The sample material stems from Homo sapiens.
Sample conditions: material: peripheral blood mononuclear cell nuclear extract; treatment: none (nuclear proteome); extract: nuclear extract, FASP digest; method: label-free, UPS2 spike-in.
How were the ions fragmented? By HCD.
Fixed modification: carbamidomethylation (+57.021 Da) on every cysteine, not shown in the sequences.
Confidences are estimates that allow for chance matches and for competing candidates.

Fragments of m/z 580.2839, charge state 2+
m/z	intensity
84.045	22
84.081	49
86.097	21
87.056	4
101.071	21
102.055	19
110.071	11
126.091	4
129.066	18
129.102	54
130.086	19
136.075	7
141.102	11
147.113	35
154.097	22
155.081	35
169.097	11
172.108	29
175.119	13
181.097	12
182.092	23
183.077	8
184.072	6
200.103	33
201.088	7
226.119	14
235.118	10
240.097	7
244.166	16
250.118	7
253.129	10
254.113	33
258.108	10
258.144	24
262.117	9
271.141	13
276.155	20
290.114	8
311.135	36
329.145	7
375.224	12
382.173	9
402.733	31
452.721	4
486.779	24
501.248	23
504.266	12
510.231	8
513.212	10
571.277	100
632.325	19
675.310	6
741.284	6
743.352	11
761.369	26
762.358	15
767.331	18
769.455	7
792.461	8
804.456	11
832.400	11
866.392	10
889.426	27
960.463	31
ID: QAAGAEQEVEK
Probability: 99%
PTMs: none | Calculated monoisotopic mass: 1158.5517 Da | Matched intensity: 68% | Measured neutral mass: 1158.553 Da | Order not shown by the fragments: Q1-A2
Peak labels:
84.045	22	immonium E-H2O
84.081	49	immonium K-NH3
86.097	21	?
87.056	4	?
101.071	21	a1
102.055	19	immonium E
110.071	11	?
126.091	4	?
129.066	18	int. AG
129.102	54	y1-H2O
130.086	19	y1-NH3
136.075	7	?
141.102	11	?
147.113	35	y1
154.097	22	?
155.081	35	?
169.097	11	?
172.108	29	a2
175.119	13	?
181.097	12	?
182.092	23	b2-H2O
183.077	8	b2-NH3
184.072	6	?
200.103	33	b2
201.088	7	int. AE
226.119	14	?
235.118	10	?
240.097	7	int. EQ-H2O
244.166	16	?
250.118	7	?
253.129	10	b3-H2O
254.113	33	b3-NH3
258.108	10	int. EQ
258.144	24	y2-H2O
262.117	9	?
271.141	13	b3
276.155	20	y2
290.114	8	?
311.135	36	b4-NH3
329.145	7	int. AEQ
375.224	12	y3
382.173	9	b5-NH3
402.733	31	?
452.721	4	?
486.779	24	?
501.248	23	?
504.266	12	y4
510.231	8	b6-H2O
513.212	10	?
571.277	100	p-H2O 2+
632.325	19	y5
675.310	6	?
741.284	6	?
743.352	11	y6-H2O
761.369	26	y6
762.358	15	?
767.331	18	b8-H2O
769.455	7	?
792.461	8	?
804.456	11	?
832.400	11	y7
866.392	10	b9-H2O
889.426	27	y8
960.463	31	y9